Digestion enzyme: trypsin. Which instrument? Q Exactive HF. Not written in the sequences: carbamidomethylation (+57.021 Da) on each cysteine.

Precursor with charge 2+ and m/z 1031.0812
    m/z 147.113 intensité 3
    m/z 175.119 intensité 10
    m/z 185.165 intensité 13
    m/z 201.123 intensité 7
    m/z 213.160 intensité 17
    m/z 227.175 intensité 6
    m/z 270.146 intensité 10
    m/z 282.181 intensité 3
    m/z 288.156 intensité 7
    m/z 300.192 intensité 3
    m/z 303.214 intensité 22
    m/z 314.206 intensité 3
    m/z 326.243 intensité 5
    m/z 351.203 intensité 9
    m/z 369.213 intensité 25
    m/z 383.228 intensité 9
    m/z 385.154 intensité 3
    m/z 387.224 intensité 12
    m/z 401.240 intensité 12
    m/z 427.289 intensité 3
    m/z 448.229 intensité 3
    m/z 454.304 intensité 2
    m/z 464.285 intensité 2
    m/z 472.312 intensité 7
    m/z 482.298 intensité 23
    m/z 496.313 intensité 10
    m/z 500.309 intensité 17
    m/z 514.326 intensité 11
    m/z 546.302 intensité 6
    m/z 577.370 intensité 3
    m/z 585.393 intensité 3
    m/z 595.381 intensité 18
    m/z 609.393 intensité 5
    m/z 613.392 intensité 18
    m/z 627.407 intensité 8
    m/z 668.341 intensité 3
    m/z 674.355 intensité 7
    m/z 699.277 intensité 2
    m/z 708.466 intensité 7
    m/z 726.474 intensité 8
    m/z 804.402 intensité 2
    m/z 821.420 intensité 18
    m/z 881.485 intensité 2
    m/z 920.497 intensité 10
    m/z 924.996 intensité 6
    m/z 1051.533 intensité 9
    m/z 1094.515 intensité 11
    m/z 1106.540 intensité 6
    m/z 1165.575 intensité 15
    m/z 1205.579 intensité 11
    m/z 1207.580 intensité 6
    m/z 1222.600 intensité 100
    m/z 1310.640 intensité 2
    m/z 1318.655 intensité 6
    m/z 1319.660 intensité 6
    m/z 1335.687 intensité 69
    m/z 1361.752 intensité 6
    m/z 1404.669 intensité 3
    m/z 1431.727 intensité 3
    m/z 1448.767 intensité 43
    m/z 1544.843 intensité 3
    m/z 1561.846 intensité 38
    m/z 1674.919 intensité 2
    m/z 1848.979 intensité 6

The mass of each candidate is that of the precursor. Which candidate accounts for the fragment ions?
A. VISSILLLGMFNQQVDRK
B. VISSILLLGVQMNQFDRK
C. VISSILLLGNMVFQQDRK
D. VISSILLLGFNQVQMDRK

Best fit: C

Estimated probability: 99%
Matched peaks:
- y1, 147.113
- a2, 185.165
- int(IS), 201.123
- b2, 213.160
- int(IL), 227.175
- int(ISS-H2O), 270.146
- b3-H2O, 282.181
- int(ISS), 288.156
- b3, 300.192
- y2, 303.214
- int(SIL), 314.206
- b4-H2O, 369.213
- b4, 387.224
- int(ISSI), 401.240
- int(SILL), 427.289
- a5, 472.312
- b5-H2O, 482.298
- b5, 500.309
- y4, 546.302
- a6, 585.393
- b6-H2O, 595.381
- b6, 613.392
- y11²⁺, 668.341
- y5, 674.355
- b7-H2O, 708.466
- b7, 726.474
- y6-NH3, 804.402
- y6, 821.420
- y15²⁺, 881.485
- y7, 920.497
- y16²⁺, 924.996
- y8, 1051.533
- y9, 1165.575
- y10-NH3, 1205.579
- y10, 1222.600
- y11-NH3, 1318.655
- y11-NH3 isotope, 1319.660
- y11, 1335.687
- y12-NH3, 1431.727
- y12, 1448.767
- y13-NH3, 1544.843
- y13, 1561.846
- y14, 1674.919
- y16, 1848.979